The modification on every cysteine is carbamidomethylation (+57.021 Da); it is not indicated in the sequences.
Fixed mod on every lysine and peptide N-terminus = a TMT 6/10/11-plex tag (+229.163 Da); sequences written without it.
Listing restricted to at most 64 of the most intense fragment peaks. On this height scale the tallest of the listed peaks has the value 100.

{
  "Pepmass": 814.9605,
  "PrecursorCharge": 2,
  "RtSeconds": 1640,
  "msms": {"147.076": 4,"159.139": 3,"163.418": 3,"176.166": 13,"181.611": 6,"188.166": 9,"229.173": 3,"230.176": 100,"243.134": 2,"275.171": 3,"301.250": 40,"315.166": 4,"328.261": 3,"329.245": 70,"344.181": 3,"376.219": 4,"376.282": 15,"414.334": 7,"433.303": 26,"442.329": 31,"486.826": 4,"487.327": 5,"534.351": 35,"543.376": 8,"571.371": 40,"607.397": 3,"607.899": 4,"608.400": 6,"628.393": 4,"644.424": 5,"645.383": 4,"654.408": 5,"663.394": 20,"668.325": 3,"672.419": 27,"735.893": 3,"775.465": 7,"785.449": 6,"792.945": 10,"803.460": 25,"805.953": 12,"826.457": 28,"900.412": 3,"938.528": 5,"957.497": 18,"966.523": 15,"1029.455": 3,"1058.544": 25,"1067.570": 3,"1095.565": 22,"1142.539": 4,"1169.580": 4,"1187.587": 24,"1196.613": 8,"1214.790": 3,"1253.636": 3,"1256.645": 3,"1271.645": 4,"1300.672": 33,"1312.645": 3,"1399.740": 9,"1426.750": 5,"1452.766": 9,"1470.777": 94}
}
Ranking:
#1 VIETMYETGK [almost certain]
Monoisotopic mass: 1627.8897 Da
Share of listed intensity explained: 63%
Cleavages seen: 9 of 9
Measured neutral mass: 1627.906 Da
Order taken from the database: none
Matched peaks: 376.282 is y1, 433.303 is y2, 534.351 is y3, 663.394 is y4, 826.457 is y5, 957.497 is y6, 1058.544 is y7, 1187.587 is y8, 1300.672 is y9, 329.245 is b1, 442.329 is b2, 571.371 is b3, 672.419 is b4, 803.460 is b5, 966.523 is b6, 1095.565 is b7, 1196.613 is b8, 1253.636 is b9, 645.383 is y4-H2O, 1169.580 is y8-H2O, 654.408 is b4-H2O, 785.449 is b5-H2O, 301.250 is a1, 414.334 is a2, 543.376 is a3, 644.424 is a4, 775.465 is a5, 938.528 is a6, 1067.570 is a7, 805.953 is p-H2O++, 243.134 is internal IE, 344.181 is internal IET

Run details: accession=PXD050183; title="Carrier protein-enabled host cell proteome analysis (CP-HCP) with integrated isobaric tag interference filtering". The biological source of the sample is Escherichia coli. Recorded for this sample: strain: DH5-alpha; material: cell lysate digest; medium: LB broth. Proteins were subjected to digestion with trypsin. MS instrument: Orbitrap Fusion | fragmentation: HCD.